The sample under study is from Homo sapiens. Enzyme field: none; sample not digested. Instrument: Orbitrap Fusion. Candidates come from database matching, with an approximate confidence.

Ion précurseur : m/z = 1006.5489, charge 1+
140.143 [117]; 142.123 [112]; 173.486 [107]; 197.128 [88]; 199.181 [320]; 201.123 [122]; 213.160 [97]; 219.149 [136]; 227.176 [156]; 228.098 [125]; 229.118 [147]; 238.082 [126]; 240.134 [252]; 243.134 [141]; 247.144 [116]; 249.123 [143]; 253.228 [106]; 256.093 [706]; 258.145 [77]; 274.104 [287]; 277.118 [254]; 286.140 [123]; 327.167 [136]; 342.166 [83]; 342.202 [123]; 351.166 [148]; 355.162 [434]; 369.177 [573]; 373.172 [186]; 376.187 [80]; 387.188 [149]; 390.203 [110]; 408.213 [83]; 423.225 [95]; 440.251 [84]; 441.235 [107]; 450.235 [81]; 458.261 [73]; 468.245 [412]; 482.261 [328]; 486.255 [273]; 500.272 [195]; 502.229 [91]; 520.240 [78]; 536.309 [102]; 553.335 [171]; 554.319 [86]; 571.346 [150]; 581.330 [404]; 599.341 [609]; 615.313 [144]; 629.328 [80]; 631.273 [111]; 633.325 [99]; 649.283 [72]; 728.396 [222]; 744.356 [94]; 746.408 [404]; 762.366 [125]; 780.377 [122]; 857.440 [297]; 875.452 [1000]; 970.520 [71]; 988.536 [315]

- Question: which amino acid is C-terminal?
  The residue is leucine or isoleucine (L/I).

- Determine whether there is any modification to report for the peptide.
  None.

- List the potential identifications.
  LLDGTVFEI
Confidence: almost certain, 99%

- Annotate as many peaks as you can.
  a2 at 199.181, b2 at 227.176, int GTV-18 at 240.134, y2-18 at 243.134, int DGT-18 at 256.093, int GTV at 258.145, int DGT at 274.104, int LDG at 286.140, b3 at 342.202, int DGTV at 373.172, int VFE at 376.187, int LDGT at 387.188, y3-18 at 390.203, y3 at 408.213, b5-18 at 482.261, b5 at 500.272, a6 at 571.346, b6-18 at 581.330, b6 at 599.341, b7-18 at 728.396, b7 at 746.408, y7-18 at 762.366, y7 at 780.377, b8-18 at 857.440, b8 at 875.452, precursor-18 at 988.536